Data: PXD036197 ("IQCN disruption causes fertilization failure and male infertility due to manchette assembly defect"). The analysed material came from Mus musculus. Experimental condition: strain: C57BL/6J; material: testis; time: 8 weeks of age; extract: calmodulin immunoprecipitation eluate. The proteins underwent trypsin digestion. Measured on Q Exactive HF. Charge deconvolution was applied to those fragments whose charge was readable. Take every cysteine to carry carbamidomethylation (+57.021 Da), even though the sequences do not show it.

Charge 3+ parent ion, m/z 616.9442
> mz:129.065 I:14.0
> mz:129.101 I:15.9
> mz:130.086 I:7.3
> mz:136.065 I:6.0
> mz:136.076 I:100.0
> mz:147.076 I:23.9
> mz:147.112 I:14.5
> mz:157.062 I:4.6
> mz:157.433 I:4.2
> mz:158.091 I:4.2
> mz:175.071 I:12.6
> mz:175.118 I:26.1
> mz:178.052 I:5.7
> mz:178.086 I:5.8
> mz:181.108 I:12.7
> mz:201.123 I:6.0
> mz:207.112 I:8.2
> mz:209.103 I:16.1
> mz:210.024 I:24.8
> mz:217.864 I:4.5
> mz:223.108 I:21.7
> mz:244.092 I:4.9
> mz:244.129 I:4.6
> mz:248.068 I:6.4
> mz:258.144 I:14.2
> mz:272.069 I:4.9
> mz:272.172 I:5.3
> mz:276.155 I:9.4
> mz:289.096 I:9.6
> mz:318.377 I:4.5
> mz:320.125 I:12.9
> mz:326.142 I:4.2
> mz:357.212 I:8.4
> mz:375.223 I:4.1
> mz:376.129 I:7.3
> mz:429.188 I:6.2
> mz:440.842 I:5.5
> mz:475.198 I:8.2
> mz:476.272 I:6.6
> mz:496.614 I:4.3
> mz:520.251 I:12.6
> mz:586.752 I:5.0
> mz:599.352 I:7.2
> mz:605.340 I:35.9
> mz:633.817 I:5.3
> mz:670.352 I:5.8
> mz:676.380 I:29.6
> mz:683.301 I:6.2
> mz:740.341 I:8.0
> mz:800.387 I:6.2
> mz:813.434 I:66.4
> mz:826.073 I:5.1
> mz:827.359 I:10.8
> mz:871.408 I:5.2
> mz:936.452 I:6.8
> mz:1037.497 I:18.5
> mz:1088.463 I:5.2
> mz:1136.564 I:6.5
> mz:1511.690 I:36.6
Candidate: SSYSCQVTHEGHTVEK (confidence 99%)
Modifications: only the fixed ones
Calculated mass: 1847.8108 Da
Intensity explained: 43%
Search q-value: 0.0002
Precursor neutral mass: 1847.811 Da
Peptide ends: one end was not made by the enzyme
Residues the ladder does not order: S4-Q6, H9-E10, G11-H12
Identified fragments: y1 (147.112), y2 (276.155), y3 (375.223), y4 (476.272), y6 (670.352), y8 (936.452), y9 (1037.497), y10 (1136.564), y13 (1511.690), b2 (175.071), y1-H2O (129.101), y1-NH3 (130.086), y2-H2O (258.144), y3-H2O (357.212), b2-H2O (157.062), b3-H2O (320.125), a2 (147.076), int SCQ (376.129), int SCQV (475.198), immonium Y (136.076)